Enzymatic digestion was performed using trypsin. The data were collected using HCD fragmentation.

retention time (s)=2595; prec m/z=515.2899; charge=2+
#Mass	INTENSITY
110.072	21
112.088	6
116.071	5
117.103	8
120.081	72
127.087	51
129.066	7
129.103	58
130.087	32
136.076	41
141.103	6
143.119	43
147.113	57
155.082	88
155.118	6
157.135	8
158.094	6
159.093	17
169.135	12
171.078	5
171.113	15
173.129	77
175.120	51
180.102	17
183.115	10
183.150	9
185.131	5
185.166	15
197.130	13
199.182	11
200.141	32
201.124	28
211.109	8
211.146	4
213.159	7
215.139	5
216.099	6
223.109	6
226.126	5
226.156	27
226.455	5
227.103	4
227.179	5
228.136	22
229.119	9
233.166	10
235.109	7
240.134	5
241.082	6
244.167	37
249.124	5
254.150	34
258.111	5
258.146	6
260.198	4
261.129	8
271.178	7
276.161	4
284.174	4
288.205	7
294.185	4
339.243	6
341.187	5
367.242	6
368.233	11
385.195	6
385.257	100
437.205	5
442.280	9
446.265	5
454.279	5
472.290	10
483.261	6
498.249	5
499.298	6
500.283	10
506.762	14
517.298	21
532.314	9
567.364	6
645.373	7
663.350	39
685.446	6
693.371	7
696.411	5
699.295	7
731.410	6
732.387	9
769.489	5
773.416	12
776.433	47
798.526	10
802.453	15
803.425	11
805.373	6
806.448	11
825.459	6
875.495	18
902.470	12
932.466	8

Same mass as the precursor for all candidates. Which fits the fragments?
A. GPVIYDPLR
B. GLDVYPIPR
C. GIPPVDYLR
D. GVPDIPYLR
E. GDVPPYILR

The answer is A. Totals of matched b and y ions: 9 for A, 4 for B, 3 for C, 4 for D and 2 for E.

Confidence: 99%
Ions assigned: 112.088 -> imm. R-NH3 | 127.087 -> a2+ | 136.076 -> imm. Y | 155.082 -> b2+ | 158.094 -> y1-NH3+ | 175.120 -> y1+ | 226.156 -> a3+ | 254.150 -> b3+ | 271.178 -> y2-NH3+ | 288.205 -> y2+ | 368.233 -> y3-NH3+ | 385.257 -> y3+ | 483.261 -> y4-NH3+ | 500.283 -> y4+ | 663.350 -> y5+ | 776.433 -> y6+ | 875.495 -> y7+